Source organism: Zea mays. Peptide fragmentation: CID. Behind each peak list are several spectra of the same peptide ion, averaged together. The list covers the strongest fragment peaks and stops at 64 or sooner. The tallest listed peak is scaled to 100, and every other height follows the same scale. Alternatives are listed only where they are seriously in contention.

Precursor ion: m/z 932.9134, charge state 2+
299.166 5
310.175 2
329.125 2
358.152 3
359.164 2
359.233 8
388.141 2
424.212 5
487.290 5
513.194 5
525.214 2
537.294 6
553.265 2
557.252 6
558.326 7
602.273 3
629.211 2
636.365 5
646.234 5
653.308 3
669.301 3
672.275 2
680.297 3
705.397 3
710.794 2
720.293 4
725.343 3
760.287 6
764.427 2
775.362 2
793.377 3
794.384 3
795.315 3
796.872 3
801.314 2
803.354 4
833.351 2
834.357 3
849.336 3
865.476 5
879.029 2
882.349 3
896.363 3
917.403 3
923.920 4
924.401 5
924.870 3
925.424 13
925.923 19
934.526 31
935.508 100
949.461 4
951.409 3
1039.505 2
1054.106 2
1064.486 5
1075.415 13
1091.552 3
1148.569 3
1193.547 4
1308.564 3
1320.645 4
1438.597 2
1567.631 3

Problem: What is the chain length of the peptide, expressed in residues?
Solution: Peptide length = 16 residues.

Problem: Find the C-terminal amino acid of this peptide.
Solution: Arginine, R.

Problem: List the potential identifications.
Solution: AQVEEDEDDEFAQIAR
Confidence: 0.99
Could also be: none

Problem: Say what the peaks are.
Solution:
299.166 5 b(3)
310.175 2 unassigned
329.125 2 unassigned
358.152 3 unassigned
359.164 2 unassigned
359.233 8 y(3)
388.141 2 unassigned
424.212 5 unassigned
487.290 5 y(4)
513.194 5 unassigned
525.214 2 unassigned
537.294 6 unassigned
553.265 2 unassigned
557.252 6 b(5)
558.326 7 y(5)
602.273 3 unassigned
629.211 2 unassigned
636.365 5 unassigned
646.234 5 unassigned
653.308 3 unassigned
669.301 3 unassigned
672.275 2 b(6)
680.297 3 unassigned
705.397 3 y(6)
710.794 2 y(12)-NH3^2
720.293 4 unassigned
725.343 3 unassigned
760.287 6 unassigned
764.427 2 unassigned
775.362 2 unassigned
793.377 3 unassigned
794.384 3 unassigned
795.315 3 unassigned
796.872 3 unassigned
801.314 2 b(7)
803.354 4 unassigned
833.351 2 y(14)^2
834.357 3 unassigned
849.336 3 unassigned
865.476 5 unassigned
879.029 2 unassigned
882.349 3 unassigned
896.363 3 unassigned
917.403 3 unassigned
923.920 4 parent-H2O^2
924.401 5 parent-NH3^2
924.870 3 unassigned
925.424 13 unassigned
925.923 19 unassigned
934.526 31 unassigned
935.508 100 unassigned
949.461 4 y(8)
951.409 3 unassigned
1039.505 2 unassigned
1054.106 2 unassigned
1064.486 5 y(9)
1075.415 13 unassigned
1091.552 3 unassigned
1148.569 3 unassigned
1193.547 4 y(10)
1308.564 3 y(11)
1320.645 4 unassigned
1438.597 2 unassigned
1567.631 3 unassigned

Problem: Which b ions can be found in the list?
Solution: b3, b5, b6 and b7.

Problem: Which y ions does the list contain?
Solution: y3, y4, y5, y6, y8, y9, y10, y11 and y14.

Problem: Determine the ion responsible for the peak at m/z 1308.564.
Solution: m/z 1308.564 is identified as y(11), representing the last 11 residues (DEDDEFAQIAR), charge 1+.